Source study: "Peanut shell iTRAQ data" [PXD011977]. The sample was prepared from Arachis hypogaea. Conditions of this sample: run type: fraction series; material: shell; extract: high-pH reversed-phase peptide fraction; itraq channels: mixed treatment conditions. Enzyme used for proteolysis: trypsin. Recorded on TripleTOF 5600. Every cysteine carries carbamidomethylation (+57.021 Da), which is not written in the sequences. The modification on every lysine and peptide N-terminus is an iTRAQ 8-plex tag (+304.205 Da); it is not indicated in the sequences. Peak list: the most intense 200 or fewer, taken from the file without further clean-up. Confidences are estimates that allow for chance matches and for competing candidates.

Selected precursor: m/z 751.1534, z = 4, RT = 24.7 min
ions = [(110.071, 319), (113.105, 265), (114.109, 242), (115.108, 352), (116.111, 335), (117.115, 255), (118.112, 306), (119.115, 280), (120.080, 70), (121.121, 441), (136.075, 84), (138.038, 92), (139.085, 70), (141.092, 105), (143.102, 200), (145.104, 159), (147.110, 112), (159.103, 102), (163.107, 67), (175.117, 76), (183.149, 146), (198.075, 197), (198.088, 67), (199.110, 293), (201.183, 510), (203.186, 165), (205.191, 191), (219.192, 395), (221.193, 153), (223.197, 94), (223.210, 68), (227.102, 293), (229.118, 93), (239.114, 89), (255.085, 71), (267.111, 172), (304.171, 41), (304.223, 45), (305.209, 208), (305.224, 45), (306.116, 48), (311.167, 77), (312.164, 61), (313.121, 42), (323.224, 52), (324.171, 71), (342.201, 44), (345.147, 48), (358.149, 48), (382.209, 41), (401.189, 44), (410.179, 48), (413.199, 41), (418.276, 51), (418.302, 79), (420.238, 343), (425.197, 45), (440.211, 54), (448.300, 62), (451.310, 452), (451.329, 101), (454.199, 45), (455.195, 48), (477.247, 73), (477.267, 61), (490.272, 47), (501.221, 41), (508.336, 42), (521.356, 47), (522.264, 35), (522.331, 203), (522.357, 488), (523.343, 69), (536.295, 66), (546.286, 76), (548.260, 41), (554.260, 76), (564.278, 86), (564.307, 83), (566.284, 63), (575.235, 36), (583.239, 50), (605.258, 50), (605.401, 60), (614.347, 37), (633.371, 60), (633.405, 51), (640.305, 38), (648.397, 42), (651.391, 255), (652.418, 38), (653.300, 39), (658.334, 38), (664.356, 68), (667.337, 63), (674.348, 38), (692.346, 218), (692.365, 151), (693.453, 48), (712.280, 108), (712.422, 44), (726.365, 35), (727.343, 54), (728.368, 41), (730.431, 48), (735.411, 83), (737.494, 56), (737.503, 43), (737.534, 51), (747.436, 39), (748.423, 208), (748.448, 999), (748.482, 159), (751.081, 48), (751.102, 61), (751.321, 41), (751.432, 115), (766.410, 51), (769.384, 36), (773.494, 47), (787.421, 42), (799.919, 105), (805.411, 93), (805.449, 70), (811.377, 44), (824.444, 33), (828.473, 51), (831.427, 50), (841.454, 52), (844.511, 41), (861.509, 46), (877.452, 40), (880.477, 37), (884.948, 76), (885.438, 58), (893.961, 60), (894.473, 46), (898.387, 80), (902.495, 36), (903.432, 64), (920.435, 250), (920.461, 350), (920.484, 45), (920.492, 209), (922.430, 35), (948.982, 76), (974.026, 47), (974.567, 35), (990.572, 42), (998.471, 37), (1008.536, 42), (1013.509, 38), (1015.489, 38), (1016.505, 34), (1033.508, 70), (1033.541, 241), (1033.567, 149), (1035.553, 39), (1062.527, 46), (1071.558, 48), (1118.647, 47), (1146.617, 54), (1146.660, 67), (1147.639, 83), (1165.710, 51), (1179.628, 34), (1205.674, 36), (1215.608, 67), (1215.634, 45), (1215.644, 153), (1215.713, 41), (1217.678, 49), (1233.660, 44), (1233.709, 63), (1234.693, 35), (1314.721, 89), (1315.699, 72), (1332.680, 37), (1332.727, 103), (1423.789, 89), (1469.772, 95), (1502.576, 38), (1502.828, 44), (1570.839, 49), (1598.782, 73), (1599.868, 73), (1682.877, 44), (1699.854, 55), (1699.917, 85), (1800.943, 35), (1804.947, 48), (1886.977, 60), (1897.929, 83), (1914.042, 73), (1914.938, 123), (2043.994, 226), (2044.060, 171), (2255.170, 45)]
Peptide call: DGSQLDLLSVHETSQEPLPEAK
Reliability: confident, 99%
Could also be: none found
Molecular formula: C116[13C]14H213N33[15N]2O45
Theoretical neutral mass: 3000.5865 Da
Matched intensity: 45%
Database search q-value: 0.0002
Source protein: Eukaryotic translation initiation factor 3 subunit D (Ahy_A10g051089, A0A444WYH7)
Taxon: Arachis hypogaea
Interpreted peaks:
- imm H, 110.071
- tag reporter, 113.105
- tag reporter, 114.109
- tag reporter, 115.108
- tag reporter, 116.111
- tag reporter, 117.115
- tag reporter, 118.112
- tag reporter, 119.115
- tag reporter, 121.121
- EP internal, 227.102
- LD internal, 229.118
- cleaved tag, 305.209
- LDL internal, 342.201
- b1, 420.238
- y1, 451.310
- b2, 477.267
- y2, 522.357
- a3, 536.295
- b3-H2O, 546.286
- y3, 651.391
- a4, 664.356
- b4-H2O, 674.348
- b4, 692.346
- y4-H2O, 730.431
- b11(2+), 735.411
- y4, 748.448
- b5-H2O, 787.421
- b12(2+), 799.919
- b5, 805.449
- b13-H2O(2+), 841.454
- y5-NH3, 844.511
- b14-H2O(2+), 884.948
- b14-NH3(2+), 885.438
- b14(2+), 893.961
- b6-NH3, 903.432
- b6, 920.461
- b15-H2O(2+), 948.982
- b16-H2O(2+), 1013.509
- b7, 1033.541
- b17-NH3(2+), 1062.527
- b8, 1146.617
- b9-H2O, 1215.644
- b9, 1233.660
- b10-H2O, 1314.721
- b10-NH3, 1315.699
- b10, 1332.727
- b11, 1469.772
- b13-NH3, 1682.877
- b13, 1699.854
- a15, 1886.977
- b15-NH3, 1897.929
- b15, 1914.938
- b16, 2043.994